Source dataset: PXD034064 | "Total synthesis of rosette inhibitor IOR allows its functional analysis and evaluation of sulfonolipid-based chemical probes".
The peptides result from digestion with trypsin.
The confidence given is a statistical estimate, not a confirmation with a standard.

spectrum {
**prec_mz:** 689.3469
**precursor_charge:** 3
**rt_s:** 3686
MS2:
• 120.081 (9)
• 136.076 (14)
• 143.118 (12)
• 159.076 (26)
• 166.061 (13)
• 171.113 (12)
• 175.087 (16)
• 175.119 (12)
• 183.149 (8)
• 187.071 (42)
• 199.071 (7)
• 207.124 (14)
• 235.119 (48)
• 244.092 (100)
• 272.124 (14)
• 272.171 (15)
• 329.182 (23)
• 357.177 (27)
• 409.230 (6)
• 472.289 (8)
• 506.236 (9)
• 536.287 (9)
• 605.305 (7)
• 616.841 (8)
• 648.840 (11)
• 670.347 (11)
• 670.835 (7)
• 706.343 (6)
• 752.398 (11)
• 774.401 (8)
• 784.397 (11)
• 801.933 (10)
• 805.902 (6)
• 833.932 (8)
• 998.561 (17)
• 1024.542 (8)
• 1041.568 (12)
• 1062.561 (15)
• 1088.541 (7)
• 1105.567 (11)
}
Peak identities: 143.118 = internal GL-CO, 159.076 = a2, 171.113 = internal GL, 175.119 = y1, 187.071 = b2, 207.124 = internal PH-CO, 235.119 = internal PH, 244.092 = b3, 272.124 = internal VGD, 329.182 = a4, 357.177 = b4, 472.289 = y4-CH4SO, 536.287 = y4, 670.347 = y11^2, 805.902 = y14^2, 1041.568 = y9-CH4SO, 1088.541 = y9-NH3, 1105.567 = y9
Interpretation: DAGLVGDVPHPSK(carb)VDTLM(ox)R
Confidence: unlikely, 35%